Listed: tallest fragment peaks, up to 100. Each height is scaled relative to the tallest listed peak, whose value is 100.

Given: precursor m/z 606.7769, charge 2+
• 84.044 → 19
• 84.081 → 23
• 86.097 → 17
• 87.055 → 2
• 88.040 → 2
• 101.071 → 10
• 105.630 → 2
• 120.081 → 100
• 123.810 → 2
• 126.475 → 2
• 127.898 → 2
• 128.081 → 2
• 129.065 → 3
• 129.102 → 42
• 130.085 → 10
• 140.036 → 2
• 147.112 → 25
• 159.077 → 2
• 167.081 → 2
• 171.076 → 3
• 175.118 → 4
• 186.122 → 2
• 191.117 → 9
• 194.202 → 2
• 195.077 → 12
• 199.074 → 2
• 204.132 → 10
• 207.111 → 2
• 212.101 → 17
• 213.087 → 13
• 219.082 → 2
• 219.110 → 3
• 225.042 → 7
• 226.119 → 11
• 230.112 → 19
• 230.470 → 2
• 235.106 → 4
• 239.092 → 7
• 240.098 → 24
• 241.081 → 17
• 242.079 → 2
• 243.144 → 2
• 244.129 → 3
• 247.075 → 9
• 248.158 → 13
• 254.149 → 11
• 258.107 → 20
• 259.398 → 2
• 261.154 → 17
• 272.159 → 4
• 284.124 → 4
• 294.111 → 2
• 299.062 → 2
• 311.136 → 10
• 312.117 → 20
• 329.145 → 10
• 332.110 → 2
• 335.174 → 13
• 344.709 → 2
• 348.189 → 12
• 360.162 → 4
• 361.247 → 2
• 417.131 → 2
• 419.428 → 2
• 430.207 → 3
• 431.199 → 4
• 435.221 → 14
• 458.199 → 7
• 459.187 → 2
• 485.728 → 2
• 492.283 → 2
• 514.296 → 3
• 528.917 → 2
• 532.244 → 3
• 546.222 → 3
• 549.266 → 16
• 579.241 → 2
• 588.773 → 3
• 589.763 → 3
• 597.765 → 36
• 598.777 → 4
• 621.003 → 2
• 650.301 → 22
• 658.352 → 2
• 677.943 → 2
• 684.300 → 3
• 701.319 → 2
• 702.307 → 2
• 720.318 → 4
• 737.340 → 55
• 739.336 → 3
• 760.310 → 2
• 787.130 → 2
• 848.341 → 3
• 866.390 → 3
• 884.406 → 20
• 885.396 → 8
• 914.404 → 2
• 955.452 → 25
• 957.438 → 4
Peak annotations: 84.044 = imm(E-H2O), 84.081 = imm(K-NH3), 87.055 = imm(N), 101.071 = a1, 120.081 = imm(F), 129.102 = y1-H2O, 130.085 = y1-NH3, 147.112 = y1, 207.111 = internal-FS-CO, 230.112 = a2, 235.106 = internal-FS, 240.098 = b2-H2O, 241.081 = b2-NH3, 243.144 = y2-H2O, 244.129 = y2-NH3, 258.107 = b2, 261.154 = y2, 311.136 = b3-H2O, 312.117 = b3-NH3, 329.145 = b3, 348.189 = y3, 435.221 = y4, 458.199 = b4-H2O, 459.187 = b4-NH3, 532.244 = y5-NH3, 546.222 = b5-NH3, 549.266 = y5, 597.765 = prec-H2O++, 650.301 = y6, 720.318 = y7-NH3, 737.340 = y7, 848.341 = b8-NH3, 866.390 = y8-H2O, 884.406 = y8, 955.452 = y9
Top hit: QEAFSTNSSNK
Probability correct: 99%
Calculated monoisotopic mass: 1211.5418 Da | Matched intensity: 68% | Bond coverage: 9 of 10 | Source protein: UBX domain-containing protein 1 (SHP1, P34223) | Position in protein: 67-77 | Organism: Saccharomyces cerevisiae | Measured neutral mass: 1211.539 Da | Order not shown by the fragments: Q1-E2

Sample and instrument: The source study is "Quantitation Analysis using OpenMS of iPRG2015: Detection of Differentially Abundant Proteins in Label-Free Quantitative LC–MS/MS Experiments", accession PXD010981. The sample material stems from Saccharomyces cerevisiae. Peptides were produced with trypsin as the protease. Setup: Q Exactive, HCD.